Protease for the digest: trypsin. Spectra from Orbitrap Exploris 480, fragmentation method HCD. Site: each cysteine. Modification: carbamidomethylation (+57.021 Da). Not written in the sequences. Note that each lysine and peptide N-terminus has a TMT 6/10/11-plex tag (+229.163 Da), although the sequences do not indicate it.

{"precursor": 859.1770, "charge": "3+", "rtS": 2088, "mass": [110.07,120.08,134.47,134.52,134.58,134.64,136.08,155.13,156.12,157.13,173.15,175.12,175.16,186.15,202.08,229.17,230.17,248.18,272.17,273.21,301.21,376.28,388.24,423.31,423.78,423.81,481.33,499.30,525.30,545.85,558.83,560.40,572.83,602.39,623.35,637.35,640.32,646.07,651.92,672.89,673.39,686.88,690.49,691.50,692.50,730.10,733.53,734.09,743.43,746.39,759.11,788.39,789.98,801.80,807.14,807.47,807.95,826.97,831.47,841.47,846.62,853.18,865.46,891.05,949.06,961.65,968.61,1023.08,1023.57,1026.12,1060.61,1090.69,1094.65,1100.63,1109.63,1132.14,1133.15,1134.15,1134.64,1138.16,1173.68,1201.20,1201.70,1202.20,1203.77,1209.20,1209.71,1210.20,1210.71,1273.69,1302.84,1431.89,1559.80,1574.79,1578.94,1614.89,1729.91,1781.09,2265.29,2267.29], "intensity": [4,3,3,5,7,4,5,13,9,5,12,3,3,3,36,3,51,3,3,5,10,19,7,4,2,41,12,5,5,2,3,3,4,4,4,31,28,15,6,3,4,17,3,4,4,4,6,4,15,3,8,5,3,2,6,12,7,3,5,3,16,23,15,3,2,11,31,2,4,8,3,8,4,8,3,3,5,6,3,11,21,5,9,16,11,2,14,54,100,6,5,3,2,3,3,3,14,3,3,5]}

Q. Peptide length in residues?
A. 14 residues long.

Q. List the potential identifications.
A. ASHDKFEVLEDLKK
ID confidence: 99%
Could also be: -

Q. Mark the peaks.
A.
ion	m/z
y1	376.28
y2	733.53
y3	846.62
y3(2+)	423.81
y4	961.65
y4(2+)	481.33
y5	1090.69
y5(2+)	545.85
y6	1203.77
y6(2+)	602.39
y7	1302.84
y7(2+)	651.92
y8	1431.89
y9	1578.94
y9(2+)	789.98
y10(2+)	968.61
y11(2+)	1026.12
y12(2+)	1094.65
y12(3+)	730.10
y13(2+)	1138.16
y13(3+)	759.11
b1	301.21
b2	388.24
b3	525.30
b4	640.32
b5(2+)	499.30
b6(2+)	572.83
b7	1273.69
b7(2+)	637.35
b8(2+)	686.88
b9(2+)	743.43
b10	1614.89
b10(2+)	807.95
b11	1729.91
b11(2+)	865.46
b13(2+)	1100.63
a1	273.21
parent-H2O(3+)	853.18
immonium H	110.07
immonium F	120.08
whole tag	230.17